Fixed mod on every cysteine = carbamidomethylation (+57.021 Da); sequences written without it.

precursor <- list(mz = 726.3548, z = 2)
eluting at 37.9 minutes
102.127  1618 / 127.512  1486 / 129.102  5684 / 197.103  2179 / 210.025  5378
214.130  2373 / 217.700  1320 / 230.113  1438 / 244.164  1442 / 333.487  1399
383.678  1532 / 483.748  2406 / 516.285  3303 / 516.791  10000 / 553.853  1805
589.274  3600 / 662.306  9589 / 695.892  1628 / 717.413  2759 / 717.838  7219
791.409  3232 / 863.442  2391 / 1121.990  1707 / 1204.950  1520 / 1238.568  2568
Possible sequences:
#1 GRPYDYNGPREK, probability 0.60
Peak labels:
717.838	p-NH3++
129.102	y1-H2O
589.274	b5
1238.568	y10
863.442	y7
214.130	b2
197.103	b2-NH3

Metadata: The study's record names Homo sapiens and Mus musculus. The proteins had been digested by trypsin. Instrument used: Q Exactive.